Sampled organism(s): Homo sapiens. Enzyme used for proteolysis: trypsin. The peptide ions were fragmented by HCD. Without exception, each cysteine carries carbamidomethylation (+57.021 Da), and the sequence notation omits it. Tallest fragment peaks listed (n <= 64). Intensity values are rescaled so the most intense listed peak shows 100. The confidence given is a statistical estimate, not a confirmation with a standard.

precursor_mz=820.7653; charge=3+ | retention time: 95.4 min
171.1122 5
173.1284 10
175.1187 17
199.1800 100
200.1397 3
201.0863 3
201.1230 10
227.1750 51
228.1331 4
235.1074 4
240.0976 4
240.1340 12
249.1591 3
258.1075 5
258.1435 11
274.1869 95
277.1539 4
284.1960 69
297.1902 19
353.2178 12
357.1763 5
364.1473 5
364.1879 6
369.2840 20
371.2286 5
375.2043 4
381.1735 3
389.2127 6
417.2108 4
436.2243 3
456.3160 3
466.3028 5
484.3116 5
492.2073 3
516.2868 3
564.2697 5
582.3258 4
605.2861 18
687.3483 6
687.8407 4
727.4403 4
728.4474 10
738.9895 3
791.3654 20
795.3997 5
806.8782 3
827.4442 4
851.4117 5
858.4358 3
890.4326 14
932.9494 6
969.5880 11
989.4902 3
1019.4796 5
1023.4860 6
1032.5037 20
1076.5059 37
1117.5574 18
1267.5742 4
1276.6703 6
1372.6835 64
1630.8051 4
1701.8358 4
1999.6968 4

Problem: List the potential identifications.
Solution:
#1 LLGISLYAEQPAKGEVWSEDVR	confident

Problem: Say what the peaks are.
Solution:
* 199.1800 = a2
* 274.1869 = y2
* 284.1960 = b3
* 1372.6835 = y12
* 227.1750 = b2
* 1076.5059 = y9
* 791.3654 = y6
* 1032.5037 = y18 2+
* 297.1902 = int(PAK)
* 605.2861 = y5
* 1117.5574 = y20 2+
* 175.1187 = y1
* 890.4326 = y7
* 240.1340 = int(GIS-H2O)
* 258.1435 = int(GIS)
* 201.1230 = int(IS)
* 173.1284 = int(IS-CO)
* 364.1879 = int(SLY)
* 389.2127 = y3
* 258.1075 = int(EQ)
* 466.3028 = b5-H2O
* 1019.4796 = y8
* 171.1122 = int(LG)
* 371.2286 = int(LGIS)
* 364.1473 = int(YAE)
* 484.3116 = b5
* 277.1539 = int(LY)
* 240.0976 = int(EQ-H2O)
* 235.1074 = int(YA)
* 582.3258 = int(PAKGEV)
* 806.8782 = y14-NH3 2+
* 201.0863 = int(AE)
* 249.1591 = int(LY-CO)
* 492.2073 = int(YAEQ)
* 456.3160 = a5
* 200.1397 = int(AK)